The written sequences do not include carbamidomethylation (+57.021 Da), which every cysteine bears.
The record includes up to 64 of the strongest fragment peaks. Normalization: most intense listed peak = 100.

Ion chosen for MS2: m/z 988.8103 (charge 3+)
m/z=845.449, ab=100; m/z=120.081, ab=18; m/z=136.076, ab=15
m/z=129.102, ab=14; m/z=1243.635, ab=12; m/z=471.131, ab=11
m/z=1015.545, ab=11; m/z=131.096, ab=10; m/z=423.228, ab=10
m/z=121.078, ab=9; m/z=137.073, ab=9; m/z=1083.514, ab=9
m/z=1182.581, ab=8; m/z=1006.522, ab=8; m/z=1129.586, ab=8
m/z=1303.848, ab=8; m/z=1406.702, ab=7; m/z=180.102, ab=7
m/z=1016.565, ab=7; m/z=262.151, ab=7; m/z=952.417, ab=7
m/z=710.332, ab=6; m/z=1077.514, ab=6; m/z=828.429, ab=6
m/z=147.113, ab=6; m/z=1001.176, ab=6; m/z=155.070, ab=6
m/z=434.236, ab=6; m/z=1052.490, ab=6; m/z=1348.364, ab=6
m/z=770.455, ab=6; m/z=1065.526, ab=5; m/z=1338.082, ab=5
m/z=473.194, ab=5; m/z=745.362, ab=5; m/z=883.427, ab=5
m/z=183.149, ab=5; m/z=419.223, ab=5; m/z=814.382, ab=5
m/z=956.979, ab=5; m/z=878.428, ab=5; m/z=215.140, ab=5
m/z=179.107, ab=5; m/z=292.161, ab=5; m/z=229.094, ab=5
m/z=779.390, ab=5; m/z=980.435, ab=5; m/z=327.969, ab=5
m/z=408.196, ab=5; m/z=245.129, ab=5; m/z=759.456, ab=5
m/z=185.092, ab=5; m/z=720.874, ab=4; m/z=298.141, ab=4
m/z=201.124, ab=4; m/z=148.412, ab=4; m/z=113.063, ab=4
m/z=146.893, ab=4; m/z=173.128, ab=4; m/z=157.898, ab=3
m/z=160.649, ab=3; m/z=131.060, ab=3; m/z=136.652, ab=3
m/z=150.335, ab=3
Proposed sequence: no reliable match

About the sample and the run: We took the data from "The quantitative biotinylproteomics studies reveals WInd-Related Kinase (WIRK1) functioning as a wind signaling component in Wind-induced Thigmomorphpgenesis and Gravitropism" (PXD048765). The sample comes from Arabidopsis thaliana. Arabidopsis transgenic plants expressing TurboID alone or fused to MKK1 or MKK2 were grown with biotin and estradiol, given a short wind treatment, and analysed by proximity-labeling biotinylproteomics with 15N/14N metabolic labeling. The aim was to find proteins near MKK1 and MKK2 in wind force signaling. Sample details: material: aerial parts; treatment: wind 4 m/s for 5 min; genotype: MKK2-TurboID transgenic. For these measurements the instrument was Orbitrap Fusion Lumos.